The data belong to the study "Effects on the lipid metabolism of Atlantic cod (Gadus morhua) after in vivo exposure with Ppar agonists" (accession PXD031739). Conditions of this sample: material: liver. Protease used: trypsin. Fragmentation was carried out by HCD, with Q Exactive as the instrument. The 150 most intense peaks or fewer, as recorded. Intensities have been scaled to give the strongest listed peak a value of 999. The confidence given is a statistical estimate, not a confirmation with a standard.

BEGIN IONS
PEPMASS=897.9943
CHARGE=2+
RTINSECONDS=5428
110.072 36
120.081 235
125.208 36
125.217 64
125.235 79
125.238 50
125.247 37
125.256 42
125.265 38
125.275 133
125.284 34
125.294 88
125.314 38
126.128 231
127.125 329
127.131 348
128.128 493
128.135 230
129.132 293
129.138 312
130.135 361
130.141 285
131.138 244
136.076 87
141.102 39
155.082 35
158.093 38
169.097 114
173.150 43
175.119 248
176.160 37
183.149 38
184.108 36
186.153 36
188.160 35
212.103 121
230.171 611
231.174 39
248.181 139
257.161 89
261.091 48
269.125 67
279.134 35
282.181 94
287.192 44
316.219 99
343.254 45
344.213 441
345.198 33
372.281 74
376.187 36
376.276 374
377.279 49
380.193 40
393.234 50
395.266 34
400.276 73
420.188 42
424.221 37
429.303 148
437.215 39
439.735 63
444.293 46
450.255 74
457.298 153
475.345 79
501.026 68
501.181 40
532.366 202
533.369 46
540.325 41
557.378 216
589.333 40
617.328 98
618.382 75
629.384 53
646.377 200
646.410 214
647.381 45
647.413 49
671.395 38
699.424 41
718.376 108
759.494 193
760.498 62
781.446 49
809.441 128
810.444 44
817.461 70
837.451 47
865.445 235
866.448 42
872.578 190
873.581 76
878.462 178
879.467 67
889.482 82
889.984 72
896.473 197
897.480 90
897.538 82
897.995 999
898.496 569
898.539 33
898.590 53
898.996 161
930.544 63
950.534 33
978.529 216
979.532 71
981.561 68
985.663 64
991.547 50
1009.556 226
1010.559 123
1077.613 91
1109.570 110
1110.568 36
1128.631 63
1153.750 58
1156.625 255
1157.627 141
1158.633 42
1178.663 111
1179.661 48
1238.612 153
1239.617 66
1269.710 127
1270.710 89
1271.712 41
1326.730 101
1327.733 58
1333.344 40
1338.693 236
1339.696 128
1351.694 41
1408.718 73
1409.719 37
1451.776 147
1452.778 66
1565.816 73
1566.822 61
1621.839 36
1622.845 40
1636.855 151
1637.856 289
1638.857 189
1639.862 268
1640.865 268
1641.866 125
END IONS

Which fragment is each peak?
- 175.119: y1+
- 444.293: y4+
- 557.378: y5+
- 817.461: y7+
- 930.544: y8+
- 1077.613: y9+
- 1178.663: y10+
- 1338.693: y11+
- 1451.776: y12+
- 344.213: b1+
- 457.298: b2+
- 617.328: b3+
- 718.376: b4+
- 865.445: b5+
- 978.529: b6+
- 1109.570: b7+
- 1238.612: b8+
- 1351.694: b9+
- 1408.718: b10+
- 158.093: y1-NH3+
- 257.161: y2-NH3+
- 316.219: a1+
- 429.303: a2+
- 589.333: a3+
- 837.451: a5+
- 950.534: a6+
- 889.482: precursor-NH3++
- 897.995: precursor++
- 120.081: imm. F
- 230.171: tag ion
- 126.128: reporter ion
- 127.125: reporter ion
- 127.131: reporter ion
- 128.128: reporter ion
- 128.135: reporter ion
- 129.132: reporter ion
- 129.138: reporter ion
- 130.135: reporter ion
- 130.141: reporter ion
- 131.138: reporter ion
- 231.174: tag ion isotope
- 866.448: b5+ isotope
- 889.984: precursor-NH3++ isotope
- 898.496: precursor++ isotope
- 898.996: precursor++ 2nd isotope
- 979.532: b6+ isotope
- 1110.568: b7+ isotope
- 1179.661: y10+ isotope
- 1239.617: b8+ isotope
- 1339.696: y11+ isotope
- 1409.719: b10+ isotope
- 1452.778: y12+ isotope

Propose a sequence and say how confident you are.
1) [TMT6plex]-NIC[Carbamidomethyl]TFLMEIGIVR (99%)